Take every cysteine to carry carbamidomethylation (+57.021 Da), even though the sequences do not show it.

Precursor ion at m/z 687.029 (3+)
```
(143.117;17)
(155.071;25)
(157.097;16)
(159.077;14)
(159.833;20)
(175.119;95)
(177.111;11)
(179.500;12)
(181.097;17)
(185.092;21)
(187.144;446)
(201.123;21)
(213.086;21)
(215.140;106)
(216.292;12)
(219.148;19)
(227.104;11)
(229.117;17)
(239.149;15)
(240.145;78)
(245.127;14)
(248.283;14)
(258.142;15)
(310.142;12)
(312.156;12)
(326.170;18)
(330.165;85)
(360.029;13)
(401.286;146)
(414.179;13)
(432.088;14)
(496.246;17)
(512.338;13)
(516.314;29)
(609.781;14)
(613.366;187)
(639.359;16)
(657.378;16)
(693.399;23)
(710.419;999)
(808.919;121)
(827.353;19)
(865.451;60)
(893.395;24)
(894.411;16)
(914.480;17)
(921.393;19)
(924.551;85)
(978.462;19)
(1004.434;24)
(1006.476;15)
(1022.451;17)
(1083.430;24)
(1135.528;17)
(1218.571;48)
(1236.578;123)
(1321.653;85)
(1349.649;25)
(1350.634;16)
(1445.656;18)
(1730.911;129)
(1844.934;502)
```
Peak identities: y(1) +R 175.119, y(3) +LL 401.286, y(4) +D 516.314, y(5) +P 613.366, y(6) +P 710.419, y(8) +TL 924.551, y(14)(2+) 808.919, y(15)(2+) +L 865.451, y(16) +D 1844.934, b(2) +TL 215.140, b(3) +D 330.165, b(8) 893.395, b(9) +L 1006.476, b(10) +E 1135.528, b(11) +T 1236.578, b(12) +L 1349.649, y(6)-NH3 693.399, y(11)-NH3(2+) 639.359, b(3)-H2O 312.156, b(11)-H2O 1218.571, a(2) 187.144, a(12) 1321.653, internal PD-CO 185.092, internal LD-CO 201.123, internal PD 213.086, internal LD 229.117, internal PPD 310.142, internal PDL 326.170
Sequence: TLDLGENQLETLPPDLLR and a sodium ion in place of a proton (+21.982 Da), position not fixed by the fragments
ID confidence: 90%
From protein: Leucine-rich alpha-2-glycoprotein (LRG1, P02750)
Species: Homo sapiens
Observed mass: 2058.065 Da

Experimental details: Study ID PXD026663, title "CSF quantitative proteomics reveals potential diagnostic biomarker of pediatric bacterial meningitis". Sample: Homo sapiens. Sample conditions: material: cerebrospinal fluid. Digested with trypsin. Recorded on Q Exactive. Processing: isotope clusters collapsed and converted to charge 1; other peaks left as measured.